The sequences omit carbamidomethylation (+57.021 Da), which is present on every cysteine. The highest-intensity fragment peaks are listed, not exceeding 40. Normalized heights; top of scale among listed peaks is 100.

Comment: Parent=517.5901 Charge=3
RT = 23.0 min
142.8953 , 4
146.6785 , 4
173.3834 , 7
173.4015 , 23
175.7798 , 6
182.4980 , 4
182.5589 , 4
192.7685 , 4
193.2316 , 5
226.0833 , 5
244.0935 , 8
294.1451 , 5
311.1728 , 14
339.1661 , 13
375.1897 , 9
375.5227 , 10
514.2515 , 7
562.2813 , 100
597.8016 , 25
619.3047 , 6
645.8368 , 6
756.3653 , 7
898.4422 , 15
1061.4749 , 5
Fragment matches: [(619.3047, "y5"), (756.3653, "y6 +H"), (898.4422, "y8 +AA"), (562.2813, "y10^2 +PQ"), (597.8016, "y11^2 +A"), (244.0935, "b2 +EN"), (226.0833, "b2-18"), (339.1661, "b3-18")]
Candidate: ENIAPQAAHEEVSR
Match probability: 90%
Calculated monoisotopic mass: 1549.7485 Da
Matched intensity: 61%
Protein match: RNA-binding protein KhpB (khpB, A0A0D8FT43)
Protein positions: 114-127
Organism: Ferrimicrobium acidiphilum

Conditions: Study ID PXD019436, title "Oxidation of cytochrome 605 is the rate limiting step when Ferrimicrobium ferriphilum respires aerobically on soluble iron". Sample species: Ferrimicrobium acidiphilum DSM 19497. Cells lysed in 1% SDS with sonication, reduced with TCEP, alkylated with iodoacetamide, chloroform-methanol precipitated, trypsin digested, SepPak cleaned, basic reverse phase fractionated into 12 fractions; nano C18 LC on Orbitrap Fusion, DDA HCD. Sample details: run type: fraction series; strain: DSM 19497; material: cells; fraction: basic reverse phase fraction 02. The proteins were cleaved with trypsin. Data were collected with HCD fragmentation on Orbitrap Fusion.